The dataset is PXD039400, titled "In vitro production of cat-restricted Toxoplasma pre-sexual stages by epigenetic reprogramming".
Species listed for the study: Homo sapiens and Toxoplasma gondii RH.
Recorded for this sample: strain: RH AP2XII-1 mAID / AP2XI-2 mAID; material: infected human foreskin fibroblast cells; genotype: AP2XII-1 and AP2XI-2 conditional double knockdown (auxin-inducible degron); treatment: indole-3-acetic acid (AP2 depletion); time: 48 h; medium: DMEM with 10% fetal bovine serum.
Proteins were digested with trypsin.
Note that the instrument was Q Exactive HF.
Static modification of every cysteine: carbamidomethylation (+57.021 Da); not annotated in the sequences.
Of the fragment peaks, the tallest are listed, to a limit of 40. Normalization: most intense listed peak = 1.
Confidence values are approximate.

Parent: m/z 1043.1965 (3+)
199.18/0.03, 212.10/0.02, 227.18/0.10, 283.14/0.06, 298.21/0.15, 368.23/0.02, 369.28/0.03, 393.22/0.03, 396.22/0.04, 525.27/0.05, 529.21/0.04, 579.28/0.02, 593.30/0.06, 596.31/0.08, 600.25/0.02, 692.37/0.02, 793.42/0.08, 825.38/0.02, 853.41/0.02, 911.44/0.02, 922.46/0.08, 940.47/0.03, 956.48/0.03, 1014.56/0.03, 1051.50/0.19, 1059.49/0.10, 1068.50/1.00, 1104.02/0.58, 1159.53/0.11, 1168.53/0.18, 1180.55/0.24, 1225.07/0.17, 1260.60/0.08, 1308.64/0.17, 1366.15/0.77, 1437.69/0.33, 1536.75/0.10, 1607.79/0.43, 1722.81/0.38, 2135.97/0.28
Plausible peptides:
* LLAVPNALEAPCGVDAVEKEEETVAEAFR | firm
Molecular formula: C136H219N35O47S
Theoretical neutral mass: 3126.5543 Da
Error: +4.3 ppm
Backbone bonds with an ion: 21 of 28
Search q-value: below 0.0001
Protein's organism: Toxoplasma gondii
Observed mass: 3126.568 Da
Order taken from the database: P5-N6, P11-G13, A25-E26, A27-R29
Labelled peaks:
1068.50 y19++
1366.15 y25++
1104.02 y20++
1607.79 y14+
1722.81 y15+
1437.69 y12+
2135.97 y19+
1180.55 y10+
1051.50 y9+
1168.53 y21++
1225.07 y22++
1308.64 y11+
298.21 b3+
1159.53 y21-H2O++
1536.75 y13+
1059.49 y19-H2O++
227.18 b2+
596.31 internal-PNALEA
1260.60 y23++
922.46 y8+
793.42 y7+
283.14 internal-PNA
593.30 y5+
525.27 internal-PNALE
529.21 internal-PCGVD
396.22 internal-PNAL
199.18 a2+
393.22 y3+
911.44 y16++
853.41 y15-NH3++
692.37 y6+
212.10 internal-PN
600.25 internal-PCGVDA